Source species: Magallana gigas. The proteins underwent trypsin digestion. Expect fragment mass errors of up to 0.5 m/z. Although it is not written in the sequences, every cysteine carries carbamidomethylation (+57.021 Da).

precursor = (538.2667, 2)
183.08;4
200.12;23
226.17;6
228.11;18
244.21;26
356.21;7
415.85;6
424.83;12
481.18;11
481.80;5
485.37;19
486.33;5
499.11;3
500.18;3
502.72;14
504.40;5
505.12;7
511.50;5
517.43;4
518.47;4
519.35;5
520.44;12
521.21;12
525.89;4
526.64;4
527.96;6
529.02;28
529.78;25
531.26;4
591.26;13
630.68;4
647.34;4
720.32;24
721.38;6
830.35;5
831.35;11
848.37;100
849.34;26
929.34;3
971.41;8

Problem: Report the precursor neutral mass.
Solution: 1074.519 Da, from (m/z − 1.00728) × 2.

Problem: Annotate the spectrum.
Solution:
200.12	a_2+
228.11	b_2+
356.21	b_3+
424.83	y_7++
481.18	y_8++
485.37	b_4+
504.40	y_4+
529.02	prec-H2O++
591.26	y_5+
720.32	y_6+
721.38	y_6+ M+1
830.35	y_7-H2O+
831.35	y_7-NH3+
848.37	y_7+
849.34	y_7+ M+1
929.34	b_8+

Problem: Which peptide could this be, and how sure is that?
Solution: NIQESDLEK, probability 0.99

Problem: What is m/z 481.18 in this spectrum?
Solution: m/z 481.18, ion y_8++, the last 8 residues (IQESDLEK), charge 2+.

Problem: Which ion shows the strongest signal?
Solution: The peak at m/z 848.37 is assigned to y_7+, which represents the last 7 residues (QESDLEK), charge 1+.

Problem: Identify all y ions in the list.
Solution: y4, y5, y6, y7 and y8.